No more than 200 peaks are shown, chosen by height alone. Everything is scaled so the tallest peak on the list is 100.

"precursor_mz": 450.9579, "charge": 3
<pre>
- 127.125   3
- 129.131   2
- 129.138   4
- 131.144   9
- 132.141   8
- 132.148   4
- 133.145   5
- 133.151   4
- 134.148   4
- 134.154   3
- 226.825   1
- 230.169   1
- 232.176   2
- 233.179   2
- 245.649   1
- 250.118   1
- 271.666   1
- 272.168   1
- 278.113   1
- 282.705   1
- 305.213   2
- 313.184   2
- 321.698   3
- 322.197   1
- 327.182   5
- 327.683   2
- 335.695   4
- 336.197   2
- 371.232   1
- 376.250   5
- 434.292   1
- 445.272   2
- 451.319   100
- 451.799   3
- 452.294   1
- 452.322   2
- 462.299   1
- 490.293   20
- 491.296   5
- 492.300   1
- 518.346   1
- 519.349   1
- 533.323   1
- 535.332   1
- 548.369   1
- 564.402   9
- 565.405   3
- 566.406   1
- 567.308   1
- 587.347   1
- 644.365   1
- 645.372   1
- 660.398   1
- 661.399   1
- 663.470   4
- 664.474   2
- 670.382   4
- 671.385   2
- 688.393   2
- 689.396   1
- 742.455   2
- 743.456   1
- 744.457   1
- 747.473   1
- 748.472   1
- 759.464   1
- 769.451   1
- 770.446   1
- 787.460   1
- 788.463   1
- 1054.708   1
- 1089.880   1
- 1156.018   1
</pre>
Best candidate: [TMTpro]-ANPTVIK[TMTpro]
Est. probability: 0.98
Modifications: a TMTpro tag on the N-terminus and a TMTpro tag on K7
Chemical formula: C49[13C]14H109N11[15N]4O16
Share of listed intensity explained: 44%
Measured neutral mass: 1349.852 Da
Residues whose order the peaks leave open: I6-K7
Marked peaks:
ion	m/z
reporter ion	127.125
reporter ion	129.131
reporter ion	129.138
reporter ion	131.144
reporter ion	132.141
reporter ion	132.148
reporter ion	133.145
reporter ion	133.151
reporter ion	134.148
reporter ion	134.154
y2++	282.705
cleaved tag	305.213
b1	376.250
y1-NH3	434.292
a2	462.299
b2	490.293
b2 M+1	491.296
b2 M+2	492.300
y2	564.402
y2 M+1	565.405
y2 M+2	566.406
b3	587.347
a4	660.398
a4 M+1	661.399
y3	663.470
y3 M+1	664.474
b4-H2O	670.382
b4-H2O M+1	671.385
b4	688.393
b4 M+1	689.396
a5	759.464
b5-H2O	769.451
b5	787.460
b5 M+1	788.463

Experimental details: Protease for the digest: trypsin. The mass spectrometer used for acquisition was Orbitrap Fusion Lumos.